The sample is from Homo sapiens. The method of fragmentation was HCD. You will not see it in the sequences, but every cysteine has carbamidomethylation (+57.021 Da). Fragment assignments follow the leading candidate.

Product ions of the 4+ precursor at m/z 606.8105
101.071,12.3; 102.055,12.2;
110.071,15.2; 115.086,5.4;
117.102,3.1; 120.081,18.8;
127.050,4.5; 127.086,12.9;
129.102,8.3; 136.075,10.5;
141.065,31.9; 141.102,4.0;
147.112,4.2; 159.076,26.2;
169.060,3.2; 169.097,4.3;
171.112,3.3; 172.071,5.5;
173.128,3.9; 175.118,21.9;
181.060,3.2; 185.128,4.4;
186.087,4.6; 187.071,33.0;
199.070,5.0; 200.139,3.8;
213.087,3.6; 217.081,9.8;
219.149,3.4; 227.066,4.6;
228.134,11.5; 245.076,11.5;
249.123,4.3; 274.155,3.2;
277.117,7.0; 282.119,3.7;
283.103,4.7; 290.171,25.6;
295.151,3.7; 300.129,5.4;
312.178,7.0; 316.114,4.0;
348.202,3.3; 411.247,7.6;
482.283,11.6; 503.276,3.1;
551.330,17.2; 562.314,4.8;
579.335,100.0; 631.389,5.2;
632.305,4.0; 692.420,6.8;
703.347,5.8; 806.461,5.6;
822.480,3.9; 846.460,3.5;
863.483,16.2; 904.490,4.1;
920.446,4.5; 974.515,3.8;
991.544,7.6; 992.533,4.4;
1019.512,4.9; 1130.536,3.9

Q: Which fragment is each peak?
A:
| m/z | ion |
|---|---|
| 579.34 | y5 |
| 187.07 | b2 |
| 159.08 | a2 |
| 290.17 | y5²⁺ |
| 175.12 | y1 |
| 863.48 | y8 |
| 110.07 | Imm-H |
| 101.07 | Imm-Q |
| 102.06 | Imm-E |
| 482.28 | y4 |
| 245.08 | internal-DE |
| 228.13 | internal-VQ |
| 217.08 | internal-DT |
| 411.25 | y3 |
| 991.54 | y9 |
| 312.18 | y2 |
| 692.42 | y6 |
| 806.46 | y7 |
| 172.07 | internal-GN |
| 300.13 | internal-QGN |
| 631.39 | internal-PLHIAV |
| 199.07 | internal-DT-H2O |
| 562.31 | y5-NH3 |
| 227.07 | internal-DE-H2O |
| 186.09 | internal-QG |
| 185.13 | internal-IA |
| 169.10 | internal-PA |
| 141.10 | internal-PA-CO |
| 316.11 | b3 |
| 200.14 | internal-VQ-CO |
| 974.52 | y9-NH3 |
| 295.15 | y2-NH3 |
| 846.46 | y8-NH3 |
| 348.20 | internal-PLH |
| 171.11 | internal-AV |
| 169.06 | b2-H2O |

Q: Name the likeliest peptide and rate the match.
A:
1. ADEDGDTPLHIAVVQGNLPAVHR - almost certain